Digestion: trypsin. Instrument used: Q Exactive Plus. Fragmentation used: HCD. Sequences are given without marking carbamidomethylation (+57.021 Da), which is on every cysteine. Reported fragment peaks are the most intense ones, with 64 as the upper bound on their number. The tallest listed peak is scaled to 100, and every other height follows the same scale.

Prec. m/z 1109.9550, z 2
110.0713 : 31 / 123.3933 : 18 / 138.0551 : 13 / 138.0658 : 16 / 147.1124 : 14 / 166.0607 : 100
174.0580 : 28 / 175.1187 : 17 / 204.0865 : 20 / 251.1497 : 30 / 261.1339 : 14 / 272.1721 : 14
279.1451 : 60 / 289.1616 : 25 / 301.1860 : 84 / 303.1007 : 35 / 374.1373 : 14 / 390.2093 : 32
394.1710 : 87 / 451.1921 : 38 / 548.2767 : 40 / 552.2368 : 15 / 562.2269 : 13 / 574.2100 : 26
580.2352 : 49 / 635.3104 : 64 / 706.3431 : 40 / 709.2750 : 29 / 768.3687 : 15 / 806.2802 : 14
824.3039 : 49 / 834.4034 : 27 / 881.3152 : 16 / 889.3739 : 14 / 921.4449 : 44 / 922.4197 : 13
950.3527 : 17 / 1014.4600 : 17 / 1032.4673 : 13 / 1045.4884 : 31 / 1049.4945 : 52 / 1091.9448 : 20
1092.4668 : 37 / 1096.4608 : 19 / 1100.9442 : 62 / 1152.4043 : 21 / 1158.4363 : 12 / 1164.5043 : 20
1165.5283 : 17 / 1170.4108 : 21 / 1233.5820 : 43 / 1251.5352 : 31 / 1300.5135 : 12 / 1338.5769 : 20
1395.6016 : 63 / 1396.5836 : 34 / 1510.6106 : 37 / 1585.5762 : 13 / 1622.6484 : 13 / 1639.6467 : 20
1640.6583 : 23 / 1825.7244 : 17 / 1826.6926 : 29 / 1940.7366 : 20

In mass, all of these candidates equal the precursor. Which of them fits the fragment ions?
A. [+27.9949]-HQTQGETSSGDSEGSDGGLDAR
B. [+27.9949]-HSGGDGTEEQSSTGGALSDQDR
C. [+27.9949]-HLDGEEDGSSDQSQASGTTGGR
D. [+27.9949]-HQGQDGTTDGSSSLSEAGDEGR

C, i.e. [+27.9949]-HLDGEEDGSSDQSQASGTTGGR.

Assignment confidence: 90%
Peak assignments:
mz,ion
110.0713,imm(H)
138.0658,a1
166.0607,b1
175.1187,y1
251.1497,a2
261.1339,b2-H2O
279.1451,b2
289.1616,y3
390.2093,y4
394.1710,b3
451.1921,b4
548.2767,y6
552.2368,a5
562.2269,b5-H2O
580.2352,b5
635.3104,y7
706.3431,y8
709.2750,b6
806.2802,b7-H2O
824.3039,b7
834.4034,y9
881.3152,b8
921.4449,y10
950.3527,b9-H2O
1032.4673,y11-NH3
1049.4945,y11
1100.9442,parent-H2O^2
1152.4043,b11-H2O
1164.5043,y12
1170.4108,b11
1251.5352,y13
1338.5769,y14
1395.6016,y15
1510.6106,y16
1622.6484,y17-NH3
1639.6467,y17
1640.6583,y17 M+1
1825.7244,y19
1940.7366,y20